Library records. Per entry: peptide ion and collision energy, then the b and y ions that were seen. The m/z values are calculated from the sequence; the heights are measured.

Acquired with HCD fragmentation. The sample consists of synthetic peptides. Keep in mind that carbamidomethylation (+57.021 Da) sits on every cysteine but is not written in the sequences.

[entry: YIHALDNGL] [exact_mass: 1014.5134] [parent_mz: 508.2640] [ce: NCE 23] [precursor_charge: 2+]
#m/z,rel. int.,ion
132.102,460,y(1)
189.123,460,y(2)
277.155,70,b(2)
303.166,60,y(3)
357.184,20,b(6)^2+
414.214,200,b(3)
418.193,30,y(4)
442.717,210,b(8)^2+
485.251,240,b(4)
598.335,300,b(5)
602.314,20,y(6)
713.362,300,b(6)
739.373,40,y(7)
827.405,430,b(7)
884.426,1000,b(8)

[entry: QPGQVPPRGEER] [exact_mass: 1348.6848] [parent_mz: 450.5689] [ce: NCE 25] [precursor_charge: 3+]
#m/z,rel. int.,ion
175.119,20,y(1)
283.140,60,b(3)
304.162,50,y(2)
372.193,20,y(6)^2+
420.720,1000,y(7)^2+
470.254,330,y(8)^2+
534.283,50,y(9)^2+
562.794,270,y(10)^2+
611.320,20,y(11)^2+

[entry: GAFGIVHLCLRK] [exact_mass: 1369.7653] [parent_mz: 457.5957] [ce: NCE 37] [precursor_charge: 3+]
#m/z,rel. int.,ion
129.066,290,b(2)
147.113,50,y(1)
276.134,30,b(3)
303.214,60,y(2)
333.156,20,b(4)
345.210,30,y(5)^2+
413.739,1000,y(6)^2+
416.298,80,y(3)
463.274,340,y(7)^2+
519.816,60,y(8)^2+
548.326,410,y(9)^2+
576.329,490,y(4)
621.861,90,y(10)^2+
682.367,10,b(7)
689.413,760,y(5)
826.472,610,y(6)
925.540,200,y(7)
1038.624,10,y(8)
1095.646,20,y(9)

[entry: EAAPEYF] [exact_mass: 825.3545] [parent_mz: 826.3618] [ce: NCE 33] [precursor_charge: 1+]
#m/z,rel. int.,ion
166.086,200,y(1)
201.087,140,b(2)
272.124,110,b(3)
329.150,1000,y(2)
458.192,80,y(3)
555.245,890,y(4)
626.282,140,y(5)

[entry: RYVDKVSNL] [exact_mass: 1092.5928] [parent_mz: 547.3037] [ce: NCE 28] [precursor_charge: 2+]
#m/z,rel. int.,ion
246.145,400,y(2)
333.177,400,y(3)
424.735,400,b(7)^2+
481.756,600,b(8)^2+
534.267,800,b(4)
662.362,600,b(5)
761.430,1000,b(6)
848.462,400,b(7)

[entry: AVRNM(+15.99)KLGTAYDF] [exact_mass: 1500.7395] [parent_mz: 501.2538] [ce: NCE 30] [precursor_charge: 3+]
#m/z,rel. int.,ion
166.086,1000,y(1)
171.113,110,b(2)
281.113,340,y(2)
494.274,60,b(9)^2+
529.792,260,b(10)^2+
588.292,100,b(5)
611.324,100,b(11)^2+
668.838,730,b(12)^2+
716.387,90,b(6)
829.471,80,b(7)
886.493,30,b(8)